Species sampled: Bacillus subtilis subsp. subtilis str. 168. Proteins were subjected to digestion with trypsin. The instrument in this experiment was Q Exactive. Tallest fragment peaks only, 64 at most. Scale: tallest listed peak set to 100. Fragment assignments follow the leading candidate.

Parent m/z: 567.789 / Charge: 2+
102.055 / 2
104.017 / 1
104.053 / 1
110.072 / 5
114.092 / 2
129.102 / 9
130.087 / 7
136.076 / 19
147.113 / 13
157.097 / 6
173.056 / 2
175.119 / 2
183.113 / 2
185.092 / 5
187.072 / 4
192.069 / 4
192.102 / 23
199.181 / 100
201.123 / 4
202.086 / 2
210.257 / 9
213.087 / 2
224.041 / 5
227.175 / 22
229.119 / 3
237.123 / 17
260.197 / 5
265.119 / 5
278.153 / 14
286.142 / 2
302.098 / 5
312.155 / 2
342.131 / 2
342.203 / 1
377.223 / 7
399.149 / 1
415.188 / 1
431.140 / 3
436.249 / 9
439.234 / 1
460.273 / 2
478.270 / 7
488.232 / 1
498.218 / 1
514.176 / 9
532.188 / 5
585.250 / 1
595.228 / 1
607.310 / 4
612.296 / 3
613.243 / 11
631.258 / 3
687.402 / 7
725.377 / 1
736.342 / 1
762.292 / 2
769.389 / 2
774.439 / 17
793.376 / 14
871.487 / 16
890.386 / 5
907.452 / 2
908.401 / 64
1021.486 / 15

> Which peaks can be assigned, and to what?
- 199.181: a2
- 908.401: y8
- 227.175: b2
- 1021.486: y9
- 278.153: y2
- 793.376: y7
- 147.113: y1
- 129.102: y1-18
- 377.223: y3
- 130.087: y1-17
- 478.270: y4
- 302.098: internal-N(+0.98)GE
- 890.386: y8-18
- 607.310: y5
- 201.123: internal-TV
- 187.072: internal-GE
- 229.119: internal-LN(+0.98)
- 431.140: internal-N(+0.98)GEE
- 102.055: immonium E
- 183.113: internal-TV-18
- 286.142: internal-LN(+0.98)G
- 173.056: internal-N(+0.98)G
- 104.053: immonium M
- 342.203: b3

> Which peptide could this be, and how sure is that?
LLN(+0.98)GEETVMK
Match confidence: 99%

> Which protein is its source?
Aconitate hydratase A (citB, P09339), residues 429 to 438.

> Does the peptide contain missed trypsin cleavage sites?
No.

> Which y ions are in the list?
y1, y2, y3, y4, y5, y7, y8 and y9.

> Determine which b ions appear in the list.
b2 and b3.